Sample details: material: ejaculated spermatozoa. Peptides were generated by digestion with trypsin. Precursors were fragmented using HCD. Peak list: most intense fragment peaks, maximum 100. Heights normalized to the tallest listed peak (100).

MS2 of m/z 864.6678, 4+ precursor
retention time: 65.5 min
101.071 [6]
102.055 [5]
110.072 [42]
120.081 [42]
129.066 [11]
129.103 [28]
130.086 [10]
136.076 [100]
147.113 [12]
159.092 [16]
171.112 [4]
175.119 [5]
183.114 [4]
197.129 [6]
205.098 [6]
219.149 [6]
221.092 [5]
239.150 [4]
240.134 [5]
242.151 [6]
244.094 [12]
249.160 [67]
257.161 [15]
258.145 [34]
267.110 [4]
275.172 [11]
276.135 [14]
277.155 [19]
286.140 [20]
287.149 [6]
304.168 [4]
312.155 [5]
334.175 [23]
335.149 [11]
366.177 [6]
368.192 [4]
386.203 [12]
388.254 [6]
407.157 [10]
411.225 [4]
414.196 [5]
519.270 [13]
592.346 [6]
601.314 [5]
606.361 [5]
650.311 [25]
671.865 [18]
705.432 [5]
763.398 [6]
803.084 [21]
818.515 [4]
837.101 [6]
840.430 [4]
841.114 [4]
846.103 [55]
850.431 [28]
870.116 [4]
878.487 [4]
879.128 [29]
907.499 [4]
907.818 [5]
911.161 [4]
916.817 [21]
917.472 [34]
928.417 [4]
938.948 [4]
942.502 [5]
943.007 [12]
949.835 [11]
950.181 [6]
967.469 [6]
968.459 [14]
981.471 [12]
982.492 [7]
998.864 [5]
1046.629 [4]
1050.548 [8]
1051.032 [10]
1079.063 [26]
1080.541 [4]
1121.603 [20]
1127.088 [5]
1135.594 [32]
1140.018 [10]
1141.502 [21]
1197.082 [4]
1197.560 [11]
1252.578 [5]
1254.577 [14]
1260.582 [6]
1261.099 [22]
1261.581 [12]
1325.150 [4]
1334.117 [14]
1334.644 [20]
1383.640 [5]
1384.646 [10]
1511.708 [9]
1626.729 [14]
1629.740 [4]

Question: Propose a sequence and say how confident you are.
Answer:
  LYGADGLVFGALTEDGHIDKELC[+57.0215]MSLMAIC[+57.0215]R, probability 0.99

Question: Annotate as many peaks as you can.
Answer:
102.055	imm E
110.072	imm H
120.081	imm F
136.076	imm Y
175.119	y1
242.151	internal GAL
244.094	internal GAD
249.160	a2
276.135	internal FGA
277.155	b2
286.140	internal DGL
304.168	internal VFG
334.175	b3
335.149	y2
366.177	internal HID
407.157	internal YGAD
519.270	y4
650.311	y5
763.398	y6
850.431	y7
938.948	y15++
967.469	y16++
981.471	y8
1140.018	y19++
1141.502	y9
1254.577	y10
1260.582	y22++
1334.117	y23++
1383.640	y11
1511.708	y12
1626.729	y13

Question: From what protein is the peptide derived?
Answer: Copper homeostasis protein cutC homolog (CUTC, Q9NTM9), residues 108 to 138.

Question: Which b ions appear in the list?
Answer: b2 and b3.

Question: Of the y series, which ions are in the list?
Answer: y1, y2, y4, y5, y6, y7, y8, y9, y10, y11, y12, y13, y15, y16, y19, y22 and y23.